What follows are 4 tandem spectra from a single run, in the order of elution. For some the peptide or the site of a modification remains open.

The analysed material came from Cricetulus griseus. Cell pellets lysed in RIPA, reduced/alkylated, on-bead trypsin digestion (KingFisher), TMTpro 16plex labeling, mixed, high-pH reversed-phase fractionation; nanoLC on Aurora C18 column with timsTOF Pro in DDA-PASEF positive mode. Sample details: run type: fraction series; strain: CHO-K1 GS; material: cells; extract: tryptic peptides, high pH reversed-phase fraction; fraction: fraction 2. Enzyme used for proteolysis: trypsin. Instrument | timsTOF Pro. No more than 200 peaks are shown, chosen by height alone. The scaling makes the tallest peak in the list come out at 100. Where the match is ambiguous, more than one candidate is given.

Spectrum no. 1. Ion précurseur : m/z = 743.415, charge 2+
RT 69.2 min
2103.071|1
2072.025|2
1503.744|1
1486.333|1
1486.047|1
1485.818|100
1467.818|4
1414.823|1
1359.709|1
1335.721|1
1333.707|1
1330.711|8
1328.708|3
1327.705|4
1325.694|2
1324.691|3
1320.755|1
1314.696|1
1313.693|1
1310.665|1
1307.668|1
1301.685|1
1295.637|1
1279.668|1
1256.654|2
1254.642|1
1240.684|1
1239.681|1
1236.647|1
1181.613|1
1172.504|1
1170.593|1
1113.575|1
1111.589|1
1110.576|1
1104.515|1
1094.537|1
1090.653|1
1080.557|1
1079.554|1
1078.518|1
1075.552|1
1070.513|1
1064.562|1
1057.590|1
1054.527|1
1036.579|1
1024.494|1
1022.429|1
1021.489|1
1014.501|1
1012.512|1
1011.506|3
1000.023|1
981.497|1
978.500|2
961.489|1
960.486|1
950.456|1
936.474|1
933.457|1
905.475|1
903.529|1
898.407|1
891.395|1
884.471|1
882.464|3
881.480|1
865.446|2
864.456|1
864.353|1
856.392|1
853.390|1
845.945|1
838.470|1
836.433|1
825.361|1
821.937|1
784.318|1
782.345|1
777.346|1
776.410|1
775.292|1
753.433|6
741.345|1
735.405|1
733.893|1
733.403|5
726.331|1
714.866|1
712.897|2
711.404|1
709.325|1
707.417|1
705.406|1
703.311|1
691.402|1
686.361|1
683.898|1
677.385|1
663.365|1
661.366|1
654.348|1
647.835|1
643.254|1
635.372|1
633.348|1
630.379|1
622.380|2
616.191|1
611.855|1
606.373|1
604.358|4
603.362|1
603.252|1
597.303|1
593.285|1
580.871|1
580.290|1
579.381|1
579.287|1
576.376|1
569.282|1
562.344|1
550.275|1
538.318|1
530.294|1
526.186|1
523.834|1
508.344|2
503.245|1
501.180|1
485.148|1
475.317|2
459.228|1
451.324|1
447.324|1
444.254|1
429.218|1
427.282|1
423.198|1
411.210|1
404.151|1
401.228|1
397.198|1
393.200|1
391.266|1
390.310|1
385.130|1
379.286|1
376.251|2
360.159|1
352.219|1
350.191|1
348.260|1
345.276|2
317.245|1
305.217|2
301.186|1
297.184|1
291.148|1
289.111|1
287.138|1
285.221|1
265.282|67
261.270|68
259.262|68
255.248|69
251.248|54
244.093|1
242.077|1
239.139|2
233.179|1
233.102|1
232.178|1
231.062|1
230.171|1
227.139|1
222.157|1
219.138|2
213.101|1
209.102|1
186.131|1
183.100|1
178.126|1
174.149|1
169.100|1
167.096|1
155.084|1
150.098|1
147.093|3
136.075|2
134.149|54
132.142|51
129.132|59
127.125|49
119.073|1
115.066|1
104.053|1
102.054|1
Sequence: [TMTpro]-AVEEMNGK[TMTpro]
Confidence: 90%
Mods: a TMTpro tag on the N-terminus and a TMTpro tag on K8 | Bond coverage: 7 of 7
Annotation: 102.05 imm(E) | 104.05 imm(M) | 127.13 reporter | 129.13 reporter | 132.14 reporter | 134.15 reporter | 348.26 a1 | 376.25 b1 | 447.32 a2 | 451.32 y1 | 475.32 b2 | 508.34 y2 | 576.38 a3 | 604.36 b3 | 622.38 y3 | 705.41 a4 | 733.40 b4 | 753.43 y4 | 864.46 b5 | 865.45 y5-17 | 882.46 y5 | 960.49 b6-18 | 961.49 b6-18 iso1 | 978.50 b6 | 1011.51 y6 | 1012.51 y6 iso1 | 1110.58 y7 | 1111.59 y7 iso1 | 1485.82 p

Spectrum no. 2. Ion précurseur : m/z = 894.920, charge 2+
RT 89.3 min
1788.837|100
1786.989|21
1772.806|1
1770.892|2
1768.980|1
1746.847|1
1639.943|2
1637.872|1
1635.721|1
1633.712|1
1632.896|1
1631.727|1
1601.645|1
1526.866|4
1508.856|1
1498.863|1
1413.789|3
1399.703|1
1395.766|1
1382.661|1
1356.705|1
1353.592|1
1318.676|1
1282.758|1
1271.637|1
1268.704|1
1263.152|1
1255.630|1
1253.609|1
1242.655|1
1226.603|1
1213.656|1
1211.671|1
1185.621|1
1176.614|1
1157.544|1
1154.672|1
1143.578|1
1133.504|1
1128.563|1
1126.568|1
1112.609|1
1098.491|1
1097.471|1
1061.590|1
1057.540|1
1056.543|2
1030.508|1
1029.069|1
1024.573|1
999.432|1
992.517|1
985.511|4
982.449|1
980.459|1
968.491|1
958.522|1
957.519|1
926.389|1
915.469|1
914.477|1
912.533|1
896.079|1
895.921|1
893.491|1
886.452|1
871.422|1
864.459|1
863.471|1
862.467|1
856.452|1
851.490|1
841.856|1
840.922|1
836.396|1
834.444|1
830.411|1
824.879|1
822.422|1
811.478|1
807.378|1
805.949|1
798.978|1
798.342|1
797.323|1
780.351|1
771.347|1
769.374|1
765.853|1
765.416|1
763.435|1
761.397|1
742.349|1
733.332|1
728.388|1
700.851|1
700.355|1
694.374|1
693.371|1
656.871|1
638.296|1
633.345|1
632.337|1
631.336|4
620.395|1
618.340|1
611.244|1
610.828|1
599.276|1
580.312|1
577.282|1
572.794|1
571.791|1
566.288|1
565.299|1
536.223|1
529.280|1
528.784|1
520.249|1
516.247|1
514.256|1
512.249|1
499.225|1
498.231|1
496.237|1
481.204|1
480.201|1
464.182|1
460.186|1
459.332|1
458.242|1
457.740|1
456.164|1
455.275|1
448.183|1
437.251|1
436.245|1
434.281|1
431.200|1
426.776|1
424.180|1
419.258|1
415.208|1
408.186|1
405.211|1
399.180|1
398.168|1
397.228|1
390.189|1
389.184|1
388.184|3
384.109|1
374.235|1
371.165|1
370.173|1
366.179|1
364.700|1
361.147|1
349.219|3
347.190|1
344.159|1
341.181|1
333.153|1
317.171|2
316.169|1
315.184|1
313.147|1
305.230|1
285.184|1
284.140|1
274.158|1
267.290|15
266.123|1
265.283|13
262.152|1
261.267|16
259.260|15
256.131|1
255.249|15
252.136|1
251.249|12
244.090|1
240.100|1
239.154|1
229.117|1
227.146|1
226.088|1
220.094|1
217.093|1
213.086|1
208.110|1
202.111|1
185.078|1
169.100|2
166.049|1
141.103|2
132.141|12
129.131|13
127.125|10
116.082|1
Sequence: [TMTpro]-MEQAVENFNC[Carbamidomethyl]SR
Confidence: 60%
Other possibilities: something unlisted 40%
Annotation: 127.13 reporter | 129.13 reporter | 132.14 reporter | 262.15 y2 | 536.22 y4 | 565.30 b2 | 797.32 y6 | 863.47 b5 | 926.39 y7 | 992.52 b6 | 1253.61 b8 | 1353.59 y11 | 1788.84 p

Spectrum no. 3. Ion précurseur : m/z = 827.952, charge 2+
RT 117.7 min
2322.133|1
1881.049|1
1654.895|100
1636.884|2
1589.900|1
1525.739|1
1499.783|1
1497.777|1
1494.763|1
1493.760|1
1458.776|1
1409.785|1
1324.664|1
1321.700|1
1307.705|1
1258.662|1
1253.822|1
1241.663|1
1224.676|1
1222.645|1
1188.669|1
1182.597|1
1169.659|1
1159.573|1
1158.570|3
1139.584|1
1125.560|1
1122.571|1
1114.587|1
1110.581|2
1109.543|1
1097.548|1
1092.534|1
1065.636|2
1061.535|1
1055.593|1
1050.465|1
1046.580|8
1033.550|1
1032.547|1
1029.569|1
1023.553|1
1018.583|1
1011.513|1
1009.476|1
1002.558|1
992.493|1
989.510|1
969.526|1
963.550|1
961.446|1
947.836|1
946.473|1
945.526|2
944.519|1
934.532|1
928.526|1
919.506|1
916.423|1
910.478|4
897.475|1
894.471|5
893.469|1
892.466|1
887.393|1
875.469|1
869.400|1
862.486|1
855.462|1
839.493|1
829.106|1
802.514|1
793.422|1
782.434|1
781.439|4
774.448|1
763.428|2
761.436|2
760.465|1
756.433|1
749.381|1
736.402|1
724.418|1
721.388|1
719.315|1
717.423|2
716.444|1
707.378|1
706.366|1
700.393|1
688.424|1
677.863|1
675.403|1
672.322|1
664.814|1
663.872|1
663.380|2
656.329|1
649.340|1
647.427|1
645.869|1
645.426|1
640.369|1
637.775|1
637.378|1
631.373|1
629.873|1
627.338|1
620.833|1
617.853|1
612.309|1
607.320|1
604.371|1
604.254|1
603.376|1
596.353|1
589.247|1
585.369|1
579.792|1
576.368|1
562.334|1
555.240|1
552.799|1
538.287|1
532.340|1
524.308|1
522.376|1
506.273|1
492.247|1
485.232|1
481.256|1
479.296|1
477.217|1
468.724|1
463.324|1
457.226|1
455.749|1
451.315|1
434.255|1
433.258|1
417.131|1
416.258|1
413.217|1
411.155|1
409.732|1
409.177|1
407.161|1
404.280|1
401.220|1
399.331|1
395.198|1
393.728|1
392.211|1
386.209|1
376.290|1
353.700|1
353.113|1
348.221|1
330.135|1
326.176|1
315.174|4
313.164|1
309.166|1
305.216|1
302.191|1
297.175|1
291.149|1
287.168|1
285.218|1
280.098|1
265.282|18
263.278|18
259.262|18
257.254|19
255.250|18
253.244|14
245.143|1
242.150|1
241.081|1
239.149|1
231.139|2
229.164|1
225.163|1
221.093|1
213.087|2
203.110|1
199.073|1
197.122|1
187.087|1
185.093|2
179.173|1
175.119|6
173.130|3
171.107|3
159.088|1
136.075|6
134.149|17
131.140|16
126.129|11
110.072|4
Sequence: [TMTpro]-EVIDTGYGILDR
Confidence: 90%
Mods: a TMTpro tag on the N-terminus | Bond coverage: 8 of 11
Annotation: 126.13 reporter | 131.14 reporter | 134.15 reporter | 136.08 imm(Y) | 175.12 y1 | 305.22 tag ion | 386.21 y3-17 | 434.26 b1 | 736.40 y6 | 761.44 b4 | 793.42 y7 | 862.49 b5 | 894.47 y8 | 919.51 b6 | 1009.48 y9 | 1122.57 y10 | 1139.58 b8 | 1654.90 p
Apparently also in the isolation window: [TMTpro]-VQANLDTPDISIEGSDAK[TMTpro], 3+, precursor 827.78. Ions: 532.34 b2 | 603.38 b3 | 717.42 b4 | 724.42 y4 | 781.44 y5 | 910.48 y6 | 945.53 b6 | 1046.58 b7 | 1258.66 b9 | 1458.78 b11

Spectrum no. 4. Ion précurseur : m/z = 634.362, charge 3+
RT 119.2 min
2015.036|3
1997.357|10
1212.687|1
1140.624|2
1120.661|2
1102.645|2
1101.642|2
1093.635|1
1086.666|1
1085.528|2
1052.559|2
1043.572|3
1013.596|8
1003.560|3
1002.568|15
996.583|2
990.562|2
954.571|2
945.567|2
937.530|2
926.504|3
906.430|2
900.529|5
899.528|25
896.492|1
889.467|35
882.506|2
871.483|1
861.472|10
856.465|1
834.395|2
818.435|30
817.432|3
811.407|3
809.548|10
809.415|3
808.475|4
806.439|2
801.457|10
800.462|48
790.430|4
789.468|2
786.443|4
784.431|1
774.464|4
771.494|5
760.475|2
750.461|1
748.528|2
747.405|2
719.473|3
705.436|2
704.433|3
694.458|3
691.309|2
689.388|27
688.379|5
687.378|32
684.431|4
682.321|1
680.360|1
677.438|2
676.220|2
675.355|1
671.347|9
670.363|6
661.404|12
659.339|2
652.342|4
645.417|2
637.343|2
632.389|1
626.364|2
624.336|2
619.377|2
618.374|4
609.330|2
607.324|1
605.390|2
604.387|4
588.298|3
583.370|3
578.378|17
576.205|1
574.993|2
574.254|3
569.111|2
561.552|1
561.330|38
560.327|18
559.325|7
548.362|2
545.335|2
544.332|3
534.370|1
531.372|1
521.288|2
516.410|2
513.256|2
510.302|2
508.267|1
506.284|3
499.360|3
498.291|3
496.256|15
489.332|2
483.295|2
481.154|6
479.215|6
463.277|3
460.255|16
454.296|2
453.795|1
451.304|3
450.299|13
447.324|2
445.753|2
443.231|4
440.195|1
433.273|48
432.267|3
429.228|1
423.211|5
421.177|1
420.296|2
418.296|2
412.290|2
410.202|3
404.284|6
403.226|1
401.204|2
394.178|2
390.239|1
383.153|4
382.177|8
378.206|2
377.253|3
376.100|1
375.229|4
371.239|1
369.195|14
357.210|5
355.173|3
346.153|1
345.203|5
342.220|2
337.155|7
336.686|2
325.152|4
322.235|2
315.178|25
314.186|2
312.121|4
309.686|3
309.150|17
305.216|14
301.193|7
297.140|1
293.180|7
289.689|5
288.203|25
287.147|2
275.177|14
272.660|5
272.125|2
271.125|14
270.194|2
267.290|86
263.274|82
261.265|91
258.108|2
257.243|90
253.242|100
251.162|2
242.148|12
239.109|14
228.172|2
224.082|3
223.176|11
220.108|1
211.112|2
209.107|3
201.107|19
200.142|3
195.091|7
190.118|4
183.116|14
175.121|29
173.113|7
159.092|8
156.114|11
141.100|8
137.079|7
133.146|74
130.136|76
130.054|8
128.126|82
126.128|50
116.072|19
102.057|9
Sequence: [TMTpro]-QQQEALVLQVGDLR
Confidence: 99%
Mods: a TMTpro tag on the N-terminus | Bond coverage: 13 of 13
Annotation: 126.13 reporter | 128.13 reporter | 130.14 reporter | 133.15 reporter | 175.12 y1 | 270.19 y2-18 | 272.13 internal-VGD | 288.20 y2 | 305.22 tag ion | 403.23 y3 | 433.27 b1 | 443.23 y4-17 | 460.26 y4 | 498.29 y9-17^2 | 559.33 y5 | 561.33 b2 | 661.40 a3 | 670.36 y6-17 | 687.38 y6 | 688.38 y6 iso1 | 689.39 b3 | 800.46 y7 | 818.44 b4 | 861.47 a5 | 882.51 y8-17 | 889.47 b5 | 899.53 y8 | 900.53 y8 iso1 | 1002.57 b6 | 1101.64 b7 | 1102.65 b7 iso1 | 1212.69 y11